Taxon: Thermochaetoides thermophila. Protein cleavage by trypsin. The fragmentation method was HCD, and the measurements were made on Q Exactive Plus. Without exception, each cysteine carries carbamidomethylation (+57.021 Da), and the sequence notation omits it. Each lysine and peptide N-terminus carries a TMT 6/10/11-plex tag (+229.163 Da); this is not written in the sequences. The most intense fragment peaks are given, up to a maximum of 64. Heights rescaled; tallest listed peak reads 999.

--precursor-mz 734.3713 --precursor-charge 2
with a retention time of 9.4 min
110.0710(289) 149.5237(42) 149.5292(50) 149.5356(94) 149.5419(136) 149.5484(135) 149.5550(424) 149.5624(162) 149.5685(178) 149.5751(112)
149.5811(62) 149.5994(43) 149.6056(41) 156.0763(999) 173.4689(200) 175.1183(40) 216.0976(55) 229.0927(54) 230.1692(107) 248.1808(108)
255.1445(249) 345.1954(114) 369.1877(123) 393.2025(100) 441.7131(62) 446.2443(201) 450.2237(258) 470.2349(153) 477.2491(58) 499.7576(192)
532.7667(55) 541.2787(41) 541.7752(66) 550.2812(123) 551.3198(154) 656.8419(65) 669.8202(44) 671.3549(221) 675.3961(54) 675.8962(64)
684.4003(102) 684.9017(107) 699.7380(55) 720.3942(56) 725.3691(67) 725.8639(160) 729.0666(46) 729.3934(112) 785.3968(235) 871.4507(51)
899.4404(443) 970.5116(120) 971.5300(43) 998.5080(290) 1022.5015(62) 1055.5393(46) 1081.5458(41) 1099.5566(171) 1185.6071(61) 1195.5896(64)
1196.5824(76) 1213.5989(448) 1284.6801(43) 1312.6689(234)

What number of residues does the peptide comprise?
It contains 11 residues.

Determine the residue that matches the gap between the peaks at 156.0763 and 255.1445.
The distance between the peaks is 99.0682, which fits the residue mass of valine (V), 99.0684.

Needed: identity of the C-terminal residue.
Histidine, H.

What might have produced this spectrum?
1) DTPQNNVTNVH | 99%

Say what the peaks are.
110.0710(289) [Imm-H] 149.5237(42) [unassigned] 149.5292(50) [unassigned] 149.5356(94) [unassigned] 149.5419(136) [unassigned] 149.5484(135) [unassigned] 149.5550(424) [unassigned] 149.5624(162) [unassigned] 149.5685(178) [unassigned] 149.5751(112) [unassigned]
149.5811(62) [unassigned] 149.5994(43) [unassigned] 149.6056(41) [unassigned] 156.0763(999) [y1] 173.4689(200) [unassigned] 175.1183(40) [unassigned] 216.0976(55) [int(TN)] 229.0927(54) [int(NN)] 230.1692(107) [cleaved tag] 248.1808(108) [unassigned]
255.1445(249) [y2] 345.1954(114) [b1] 369.1877(123) [y3] 393.2025(100) [unassigned] 441.7131(62) [unassigned] 446.2443(201) [b2] 450.2237(258) [unassigned] 470.2349(153) [y4] 477.2491(58) [unassigned] 499.7576(192) [unassigned]
532.7667(55) [unassigned] 541.2787(41) [unassigned] 541.7752(66) [unassigned] 550.2812(123) [unassigned] 551.3198(154) [unassigned] 656.8419(65) [unassigned] 669.8202(44) [unassigned] 671.3549(221) [b4] 675.3961(54) [unassigned] 675.8962(64) [unassigned]
684.4003(102) [unassigned] 684.9017(107) [unassigned] 699.7380(55) [unassigned] 720.3942(56) [unassigned] 725.3691(67) [precursor-H2O 2+] 725.8639(160) [precursor-NH3 2+] 729.0666(46) [unassigned] 729.3934(112) [unassigned] 785.3968(235) [b5] 871.4507(51) [a6]
899.4404(443) [b6] 970.5116(120) [a7] 971.5300(43) [unassigned] 998.5080(290) [b7] 1022.5015(62) [y9] 1055.5393(46) [unassigned] 1081.5458(41) [b8-H2O] 1099.5566(171) [b8] 1185.6071(61) [a9] 1195.5896(64) [b9-H2O]
1196.5824(76) [b9-NH3] 1213.5989(448) [b9] 1284.6801(43) [a10] 1312.6689(234) [b10]

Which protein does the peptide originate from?
mRNA export factor GLE2 (GLE2, G0SEA3, Chaetomium thermophilum), residues 249 to 259.

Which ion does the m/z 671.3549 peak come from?
m/z 671.3549 is b4: the first 4 residues (DTPQ), charge 1+.